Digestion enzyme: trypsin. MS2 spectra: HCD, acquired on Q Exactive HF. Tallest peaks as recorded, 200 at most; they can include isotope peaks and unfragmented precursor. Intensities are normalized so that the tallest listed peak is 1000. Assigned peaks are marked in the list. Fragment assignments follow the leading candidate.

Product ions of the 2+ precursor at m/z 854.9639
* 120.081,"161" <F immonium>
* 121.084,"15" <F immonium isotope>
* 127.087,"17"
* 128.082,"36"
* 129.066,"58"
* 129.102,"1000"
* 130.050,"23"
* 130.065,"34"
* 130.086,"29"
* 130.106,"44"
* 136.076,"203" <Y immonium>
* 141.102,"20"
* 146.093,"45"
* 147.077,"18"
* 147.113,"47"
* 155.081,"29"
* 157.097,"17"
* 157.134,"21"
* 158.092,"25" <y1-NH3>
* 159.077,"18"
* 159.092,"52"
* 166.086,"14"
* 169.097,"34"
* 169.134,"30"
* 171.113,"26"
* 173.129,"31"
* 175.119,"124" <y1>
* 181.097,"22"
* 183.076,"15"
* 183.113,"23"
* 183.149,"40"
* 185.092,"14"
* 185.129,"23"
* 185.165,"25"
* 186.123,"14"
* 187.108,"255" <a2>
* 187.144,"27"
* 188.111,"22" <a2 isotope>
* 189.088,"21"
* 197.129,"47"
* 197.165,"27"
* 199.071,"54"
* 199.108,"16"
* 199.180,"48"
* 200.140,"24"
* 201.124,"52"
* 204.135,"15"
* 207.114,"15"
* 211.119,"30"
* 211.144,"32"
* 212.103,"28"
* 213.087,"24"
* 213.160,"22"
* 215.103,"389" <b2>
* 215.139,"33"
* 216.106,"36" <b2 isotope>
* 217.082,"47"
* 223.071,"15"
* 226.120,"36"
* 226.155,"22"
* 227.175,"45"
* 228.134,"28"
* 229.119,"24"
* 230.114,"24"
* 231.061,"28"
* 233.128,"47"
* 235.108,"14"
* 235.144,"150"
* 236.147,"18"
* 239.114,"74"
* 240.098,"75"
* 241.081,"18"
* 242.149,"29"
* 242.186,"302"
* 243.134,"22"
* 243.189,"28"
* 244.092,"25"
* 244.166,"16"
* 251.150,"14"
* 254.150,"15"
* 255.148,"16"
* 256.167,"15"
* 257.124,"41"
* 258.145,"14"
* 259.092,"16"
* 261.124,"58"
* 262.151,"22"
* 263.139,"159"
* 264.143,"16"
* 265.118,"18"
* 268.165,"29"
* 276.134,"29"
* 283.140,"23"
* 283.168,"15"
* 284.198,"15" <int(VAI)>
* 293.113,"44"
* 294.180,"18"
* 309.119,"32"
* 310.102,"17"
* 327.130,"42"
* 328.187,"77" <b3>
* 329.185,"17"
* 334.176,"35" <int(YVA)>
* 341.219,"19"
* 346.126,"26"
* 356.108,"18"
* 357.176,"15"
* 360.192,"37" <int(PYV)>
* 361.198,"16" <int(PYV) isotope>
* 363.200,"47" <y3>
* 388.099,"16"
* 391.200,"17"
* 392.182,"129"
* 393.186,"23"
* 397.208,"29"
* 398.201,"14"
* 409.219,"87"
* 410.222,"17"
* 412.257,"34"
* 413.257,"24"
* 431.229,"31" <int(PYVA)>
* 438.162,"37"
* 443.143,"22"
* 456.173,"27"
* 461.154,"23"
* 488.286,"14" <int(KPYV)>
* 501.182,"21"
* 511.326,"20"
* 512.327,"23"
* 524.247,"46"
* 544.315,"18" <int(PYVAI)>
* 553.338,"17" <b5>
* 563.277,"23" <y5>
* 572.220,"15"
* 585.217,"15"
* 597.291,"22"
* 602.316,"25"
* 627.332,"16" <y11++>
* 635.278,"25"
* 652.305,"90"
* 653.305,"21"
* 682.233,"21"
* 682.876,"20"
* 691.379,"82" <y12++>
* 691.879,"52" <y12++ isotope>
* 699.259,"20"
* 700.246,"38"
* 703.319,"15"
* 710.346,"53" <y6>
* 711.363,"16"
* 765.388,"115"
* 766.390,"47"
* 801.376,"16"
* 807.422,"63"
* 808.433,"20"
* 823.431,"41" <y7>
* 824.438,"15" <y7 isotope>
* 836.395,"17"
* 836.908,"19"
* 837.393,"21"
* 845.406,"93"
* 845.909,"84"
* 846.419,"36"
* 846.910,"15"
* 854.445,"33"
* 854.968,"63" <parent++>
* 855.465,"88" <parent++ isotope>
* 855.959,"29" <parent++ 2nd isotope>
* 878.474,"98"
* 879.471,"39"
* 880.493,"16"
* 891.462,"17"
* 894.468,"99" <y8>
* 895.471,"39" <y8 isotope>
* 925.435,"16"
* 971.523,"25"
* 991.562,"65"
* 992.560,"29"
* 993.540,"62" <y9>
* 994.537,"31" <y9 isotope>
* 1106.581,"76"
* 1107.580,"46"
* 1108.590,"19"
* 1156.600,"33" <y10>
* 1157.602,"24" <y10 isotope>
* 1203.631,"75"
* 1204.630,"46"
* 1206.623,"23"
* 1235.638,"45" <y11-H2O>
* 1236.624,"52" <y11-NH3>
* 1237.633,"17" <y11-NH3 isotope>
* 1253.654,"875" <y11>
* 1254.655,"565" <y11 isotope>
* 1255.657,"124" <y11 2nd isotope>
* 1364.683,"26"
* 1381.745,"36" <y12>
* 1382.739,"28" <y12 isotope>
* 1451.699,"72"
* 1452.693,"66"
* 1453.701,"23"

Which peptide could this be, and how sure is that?
DVLKPYVAIFAESTR [firm, 99%]

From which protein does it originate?
Cytochrome P450 4B1 (Cyp4b1, Q64462), residues 148 to 162.